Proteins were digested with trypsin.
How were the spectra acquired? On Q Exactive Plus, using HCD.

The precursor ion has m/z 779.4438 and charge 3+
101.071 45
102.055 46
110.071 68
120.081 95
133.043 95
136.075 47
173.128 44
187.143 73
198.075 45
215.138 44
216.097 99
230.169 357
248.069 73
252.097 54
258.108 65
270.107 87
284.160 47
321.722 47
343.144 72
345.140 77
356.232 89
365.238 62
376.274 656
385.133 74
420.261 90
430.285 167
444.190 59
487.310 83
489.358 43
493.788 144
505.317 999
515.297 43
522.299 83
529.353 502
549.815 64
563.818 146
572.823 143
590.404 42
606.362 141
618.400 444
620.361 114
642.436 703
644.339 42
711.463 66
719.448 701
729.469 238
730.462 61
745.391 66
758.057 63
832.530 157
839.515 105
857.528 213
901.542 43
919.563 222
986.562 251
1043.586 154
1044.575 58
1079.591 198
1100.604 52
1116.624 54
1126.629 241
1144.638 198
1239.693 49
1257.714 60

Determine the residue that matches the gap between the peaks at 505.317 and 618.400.
Subtraction gives 113.083, which matches the residue mass of leucine or isoleucine (L/I) (113.084).

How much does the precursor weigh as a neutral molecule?
2335.310 Da, where the mass equals 3 times (m/z − 1.00728).

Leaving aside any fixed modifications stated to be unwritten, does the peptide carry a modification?
Yes. Modification(s): a TMT 6/10/11-plex tag on the N-terminus, carbamidomethylation on C11 and a TMT 6/10/11-plex tag on K17.

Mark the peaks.
376.274 y1 | 505.317 y2 | 618.400 y3 | 719.448 y4 | 832.530 y5 | 919.563 y6 | 1079.591 y7 | 430.285 b2 | 529.353 b3 | 642.436 b4 | 729.469 b5 | 857.528 b6 | 986.562 b7 | 1043.586 b8 | 1144.638 b9 | 1257.714 b10 | 487.310 y2-H2O | 711.463 b5-H2O | 839.515 b6-H2O | 1126.629 b9-H2O | 187.143 int. TL-CO | 215.138 int. TL | 216.097 int. SQ | 248.069 int. C(cam)S | 258.108 int. QE | 345.140 int. SQE | 101.071 immonium Q | 102.055 immonium E | 133.043 immonium C(cam) | 230.169 whole tag

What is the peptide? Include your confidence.
1. (tmt)-SIVISQEGTLC(cam)SLTIEK(tmt) - 99%
Likely co-fragmented peptide: (tmt)-GDLETLQPGDDVEFTIK(tmt) [z=3] - 489.358 y2 | 515.297 b3 | 590.404 y3 | 644.339 b4 | 745.391 b5